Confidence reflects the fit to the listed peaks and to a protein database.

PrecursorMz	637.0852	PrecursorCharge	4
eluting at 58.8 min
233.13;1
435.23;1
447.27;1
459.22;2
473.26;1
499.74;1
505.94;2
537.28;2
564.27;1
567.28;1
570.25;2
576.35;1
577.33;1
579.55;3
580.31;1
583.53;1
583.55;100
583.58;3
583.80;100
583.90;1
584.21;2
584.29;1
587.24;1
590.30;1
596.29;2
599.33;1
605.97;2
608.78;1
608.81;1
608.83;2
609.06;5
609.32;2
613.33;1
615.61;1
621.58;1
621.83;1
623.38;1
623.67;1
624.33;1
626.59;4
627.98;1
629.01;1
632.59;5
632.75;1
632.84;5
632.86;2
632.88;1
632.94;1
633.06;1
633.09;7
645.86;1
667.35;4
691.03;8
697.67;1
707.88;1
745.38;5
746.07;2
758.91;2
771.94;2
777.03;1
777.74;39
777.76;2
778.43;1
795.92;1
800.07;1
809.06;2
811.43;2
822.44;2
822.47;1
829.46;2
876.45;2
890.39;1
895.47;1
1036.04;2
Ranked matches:
  LTPYADQLQTKIEENVEELRR (prob. 0.90)
Mods: none | Chemical formula: C110H181N31O38 | Calculated mass: 2544.3184 Da | Precursor error: -2.6 ppm | Matched intensity: 74% | Backbone bonds with an ion: 9 of 20 | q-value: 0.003 | Measured neutral mass: 2544.312 Da | Stretches of unproven order: Q7-L8, K11-R21
Explained peaks:
- y12(3+), 505.94
- y19(4+), 583.55
- y19(4+) iso1, 583.80
- y20(4+), 608.81
- y15(3+), 629.01
- prec-H2O(4+), 632.59
- prec-NH3(4+), 632.84
- y16(3+), 667.35
- y17(3+), 691.03
- y11(2+), 707.88
- y18(3+), 745.38
- y19(3+), 777.74
- y13(2+), 822.44
- y17(2+), 1036.04

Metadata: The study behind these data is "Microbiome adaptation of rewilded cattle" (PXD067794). Origin (species): Bos taurus. The study examines the gut microbiome of a herd of rewilded cattle foraging on forest plants, grasses and seaweeds, using metagenomics, metaproteomics and plant DNA sequencing. Faecal samples from one collection period were analysed by metaproteomics to see which forages are digested and how microbial functions look. Experimental condition: material: feces; setting: rewilded free-ranging herd, forest and coastal foraging; extract: microbial cell protein, in-gel tryptic digest. The protease used was trypsin. For these measurements the instrument was timsTOF Pro.